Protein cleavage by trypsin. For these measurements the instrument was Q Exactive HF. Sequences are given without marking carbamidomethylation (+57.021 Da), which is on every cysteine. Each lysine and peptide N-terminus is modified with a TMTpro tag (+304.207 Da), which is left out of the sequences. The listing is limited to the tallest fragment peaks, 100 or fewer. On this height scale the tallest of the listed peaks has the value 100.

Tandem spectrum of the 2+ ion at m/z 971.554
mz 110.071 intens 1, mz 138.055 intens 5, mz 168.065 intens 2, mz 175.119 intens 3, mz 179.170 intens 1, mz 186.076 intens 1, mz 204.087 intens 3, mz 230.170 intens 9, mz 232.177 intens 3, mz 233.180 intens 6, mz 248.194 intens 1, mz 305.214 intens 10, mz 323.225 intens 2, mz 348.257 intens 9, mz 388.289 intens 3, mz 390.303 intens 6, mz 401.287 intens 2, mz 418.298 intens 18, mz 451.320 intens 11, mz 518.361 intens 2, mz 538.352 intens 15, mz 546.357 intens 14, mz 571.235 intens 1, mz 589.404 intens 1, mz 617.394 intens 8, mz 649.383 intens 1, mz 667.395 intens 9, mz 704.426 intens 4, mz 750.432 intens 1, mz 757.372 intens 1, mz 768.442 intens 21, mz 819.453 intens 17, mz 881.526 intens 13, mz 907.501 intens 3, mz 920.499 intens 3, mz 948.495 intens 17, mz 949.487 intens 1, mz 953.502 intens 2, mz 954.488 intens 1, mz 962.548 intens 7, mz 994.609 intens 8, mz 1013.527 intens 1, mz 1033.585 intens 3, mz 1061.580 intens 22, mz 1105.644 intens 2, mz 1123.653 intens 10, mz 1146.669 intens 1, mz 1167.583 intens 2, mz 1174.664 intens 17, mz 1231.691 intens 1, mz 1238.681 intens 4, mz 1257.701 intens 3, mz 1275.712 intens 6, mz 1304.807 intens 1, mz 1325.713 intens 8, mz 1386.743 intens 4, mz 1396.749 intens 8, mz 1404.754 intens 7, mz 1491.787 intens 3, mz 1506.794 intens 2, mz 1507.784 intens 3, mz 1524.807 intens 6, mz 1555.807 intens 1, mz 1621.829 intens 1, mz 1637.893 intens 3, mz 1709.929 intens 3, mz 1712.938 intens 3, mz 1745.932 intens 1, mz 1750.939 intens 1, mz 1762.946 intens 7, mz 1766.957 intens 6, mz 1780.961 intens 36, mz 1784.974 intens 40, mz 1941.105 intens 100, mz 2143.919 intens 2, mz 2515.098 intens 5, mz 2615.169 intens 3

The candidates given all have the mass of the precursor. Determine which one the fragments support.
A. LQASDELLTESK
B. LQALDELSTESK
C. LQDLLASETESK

Answer: A

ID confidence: high
What each peak is: 1061.580 = b7, 768.442 = y4, 418.298 = b1, 948.495 = b6, 1174.664 = b8, 819.453 = b5, 538.352 = y2, 546.357 = b2, 881.526 = y5, 451.320 = y1, 1123.653 = y7, 305.214 = cleaved tag, 667.395 = y3, 617.394 = b3, 994.609 = y6, 1325.713 = y9, 1396.749 = y10, 962.548 = precursor-H2O 2+, 1404.754 = b10, 1524.807 = y11, 390.303 = a1, 1275.712 = b9, 704.426 = b4, 1238.681 = y8, 1386.743 = b10-H2O, 1257.701 = b9-H2O, 1491.787 = b11, 1033.585 = a7, 920.499 = a6, 1507.784 = y11-NH3, 1105.644 = y7-H2O, 518.361 = a2, 1506.794 = y11-H2O, 589.404 = a3, 1146.669 = a8, 649.383 = y3-H2O, 750.432 = y4-H2O